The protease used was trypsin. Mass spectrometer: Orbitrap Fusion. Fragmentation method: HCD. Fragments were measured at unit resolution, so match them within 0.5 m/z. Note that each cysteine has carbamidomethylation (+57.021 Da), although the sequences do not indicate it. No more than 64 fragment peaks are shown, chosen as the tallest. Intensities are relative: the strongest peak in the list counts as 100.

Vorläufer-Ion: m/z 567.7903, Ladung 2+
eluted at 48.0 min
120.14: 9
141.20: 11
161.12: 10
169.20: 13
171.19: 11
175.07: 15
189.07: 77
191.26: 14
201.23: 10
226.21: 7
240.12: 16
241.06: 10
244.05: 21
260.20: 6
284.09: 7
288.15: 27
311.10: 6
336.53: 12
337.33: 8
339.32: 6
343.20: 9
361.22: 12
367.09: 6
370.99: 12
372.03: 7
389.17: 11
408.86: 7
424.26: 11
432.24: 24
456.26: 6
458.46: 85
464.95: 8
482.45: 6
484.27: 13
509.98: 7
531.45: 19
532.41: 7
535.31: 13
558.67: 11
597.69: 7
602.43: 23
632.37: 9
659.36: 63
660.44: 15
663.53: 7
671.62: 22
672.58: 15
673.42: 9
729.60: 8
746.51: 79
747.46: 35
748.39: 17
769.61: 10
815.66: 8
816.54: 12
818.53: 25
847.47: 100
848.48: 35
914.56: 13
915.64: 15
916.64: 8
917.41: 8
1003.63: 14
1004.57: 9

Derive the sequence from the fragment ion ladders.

For the precursor at m/z 567.7903 in charge state 2+, the neutral mass is 1133.566 Da.

y series read C-terminus first; origin at water plus a proton (19.018):
y1 175.07: +156.05 = R
y2 361.22: +186.15 = W
y3 432.24: +71.02 = A
y4 531.45: +99.21 = V
y5 602.43: +70.98 = A
y6 659.36: +56.93 = G
y7 746.51: +87.15 = S
y8 847.47: +100.96 = T
y? 1003.63: +156.16 = perhaps R, or G + V (order unknown)
Remainder from the last y ion to MH+: 130.94 = M

b ladder, read from the N-terminal end, beginning with a proton (1.007):
b2 189.07: +188.06 = perhaps G + M, or S + T (order unknown)
b3 288.15: +99.08 = V
b4 389.17: +101.02 = T

Between the cleavages of b 189.07 and y 1003.63, by the precursor mass: 57.12 = G

Match = MGVTSGAVAWR, mass (calc.) = 1133.565 Da.

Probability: 99%
Identified fragments: a2 at 161.12, y1 at 175.07, b2 at 189.07, a3 at 260.20, b3 at 288.15, y2-H2O at 343.20, y2 at 361.22, b4 at 389.17, y8++ at 424.26, y3 at 432.24, y9-H2O++ at 464.95, y4 at 531.45, y4 M+1 at 532.41, precursor-H2O++ at 558.67, y5 at 602.43, y6 at 659.36, y6 M+1 at 660.44, y7 at 746.51, y7 M+1 at 747.46, y8 at 847.47, y8 M+1 at 848.48, y10 at 1003.63, y10 M+1 at 1004.57